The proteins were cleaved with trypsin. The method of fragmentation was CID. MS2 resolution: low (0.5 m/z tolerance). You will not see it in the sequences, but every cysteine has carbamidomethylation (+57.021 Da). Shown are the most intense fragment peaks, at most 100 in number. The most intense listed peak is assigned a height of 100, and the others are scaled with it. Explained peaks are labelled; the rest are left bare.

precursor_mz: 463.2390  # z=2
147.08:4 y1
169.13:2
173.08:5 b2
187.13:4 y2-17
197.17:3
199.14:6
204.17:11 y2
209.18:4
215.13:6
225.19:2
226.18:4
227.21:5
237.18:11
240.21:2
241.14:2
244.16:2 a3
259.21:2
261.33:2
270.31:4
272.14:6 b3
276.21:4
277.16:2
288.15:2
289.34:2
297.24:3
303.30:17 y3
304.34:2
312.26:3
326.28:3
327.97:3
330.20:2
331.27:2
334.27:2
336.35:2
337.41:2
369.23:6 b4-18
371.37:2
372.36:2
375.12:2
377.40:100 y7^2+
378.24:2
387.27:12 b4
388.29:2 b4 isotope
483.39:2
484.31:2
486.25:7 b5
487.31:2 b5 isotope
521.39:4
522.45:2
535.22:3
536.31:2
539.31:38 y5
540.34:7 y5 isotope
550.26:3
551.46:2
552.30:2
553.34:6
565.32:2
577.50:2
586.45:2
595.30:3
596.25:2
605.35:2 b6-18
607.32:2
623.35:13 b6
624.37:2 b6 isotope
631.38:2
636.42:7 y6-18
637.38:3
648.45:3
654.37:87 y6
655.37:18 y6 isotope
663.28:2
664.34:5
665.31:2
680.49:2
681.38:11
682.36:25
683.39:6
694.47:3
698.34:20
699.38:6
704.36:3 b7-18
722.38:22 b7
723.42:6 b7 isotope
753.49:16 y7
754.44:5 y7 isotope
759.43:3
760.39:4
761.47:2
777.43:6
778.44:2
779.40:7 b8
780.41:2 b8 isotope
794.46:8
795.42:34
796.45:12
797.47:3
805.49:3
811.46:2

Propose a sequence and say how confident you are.
* GDVDVHVGK (firm, 99%)

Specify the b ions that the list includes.
b2, b3, b4, b5, b6, b7 and b8.